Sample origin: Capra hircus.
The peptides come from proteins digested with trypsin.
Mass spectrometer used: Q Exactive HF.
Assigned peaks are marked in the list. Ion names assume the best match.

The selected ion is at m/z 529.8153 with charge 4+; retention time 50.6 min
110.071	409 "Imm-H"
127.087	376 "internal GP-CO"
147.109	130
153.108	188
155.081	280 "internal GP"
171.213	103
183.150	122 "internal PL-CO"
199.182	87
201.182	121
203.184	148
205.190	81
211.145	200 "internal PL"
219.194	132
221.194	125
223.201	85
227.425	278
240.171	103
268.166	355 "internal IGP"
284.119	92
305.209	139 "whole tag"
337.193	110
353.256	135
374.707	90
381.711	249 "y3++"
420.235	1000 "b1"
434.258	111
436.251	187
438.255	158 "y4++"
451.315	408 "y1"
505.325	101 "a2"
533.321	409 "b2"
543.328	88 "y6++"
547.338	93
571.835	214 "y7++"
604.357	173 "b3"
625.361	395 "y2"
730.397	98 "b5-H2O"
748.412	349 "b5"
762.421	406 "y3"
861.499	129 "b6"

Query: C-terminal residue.
K, lysine.

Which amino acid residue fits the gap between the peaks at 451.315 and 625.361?
Between the peaks lies a gap of 174.046, matching cysteine (C) with propionamide, for which the residue mass is 174.046.

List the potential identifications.
[iTRAQ8plex]-DIASGLIGPLIHC[Propionamide]K[iTRAQ8plex], good

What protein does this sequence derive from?
Ceruloplasmin (CP, A0A452EK60), residues 188 to 201 (other genes whose proteins hold it: 6).